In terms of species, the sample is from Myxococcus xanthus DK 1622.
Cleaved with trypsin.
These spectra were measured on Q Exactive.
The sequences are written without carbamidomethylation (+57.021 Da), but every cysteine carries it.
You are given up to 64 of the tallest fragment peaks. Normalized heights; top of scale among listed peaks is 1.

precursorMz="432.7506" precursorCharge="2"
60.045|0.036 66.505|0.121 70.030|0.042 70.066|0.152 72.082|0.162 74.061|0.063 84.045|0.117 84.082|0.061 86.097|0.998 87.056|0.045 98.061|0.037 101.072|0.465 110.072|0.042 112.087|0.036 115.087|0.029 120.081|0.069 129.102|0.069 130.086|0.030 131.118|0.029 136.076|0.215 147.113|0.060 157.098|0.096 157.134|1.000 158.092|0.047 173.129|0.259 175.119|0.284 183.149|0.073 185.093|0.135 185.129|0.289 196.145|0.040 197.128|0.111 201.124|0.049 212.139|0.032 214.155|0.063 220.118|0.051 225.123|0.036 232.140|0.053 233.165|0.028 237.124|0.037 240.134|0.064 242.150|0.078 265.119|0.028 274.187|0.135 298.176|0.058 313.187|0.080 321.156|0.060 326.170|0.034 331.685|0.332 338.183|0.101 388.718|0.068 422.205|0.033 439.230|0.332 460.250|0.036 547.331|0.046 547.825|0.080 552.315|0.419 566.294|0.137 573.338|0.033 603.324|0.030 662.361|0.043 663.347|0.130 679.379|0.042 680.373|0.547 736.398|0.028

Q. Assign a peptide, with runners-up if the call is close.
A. ALQITYR (99%)

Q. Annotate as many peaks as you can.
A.
175.12	y(1)
338.18	y(2)
439.23	y(3)
552.32	y(4)
680.37	y(5)
185.13	b(2)
313.19	b(3)
158.09	y(1)-17
321.16	y(2)-17
422.21	y(3)-17
662.36	y(5)-18
663.35	y(5)-17
331.69	y(5)-18^2
388.72	y(6)-17^2
157.13	a(2)
214.16	int(LQ-28)
237.12	int(TY-28)
242.15	int(LQ)
265.12	int(TY)
74.06	immonium T
84.05	immonium Q-17
86.10	immonium L/I
101.07	immonium Q
112.09	immonium R-17
136.08	immonium Y

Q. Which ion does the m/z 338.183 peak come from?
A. m/z 338.183: y(2), the last 2 residues (YR), charge 1+.

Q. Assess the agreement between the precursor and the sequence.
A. The deviation from the calculated m/z of 432.7505 is +0.2 ppm.

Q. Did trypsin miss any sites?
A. None.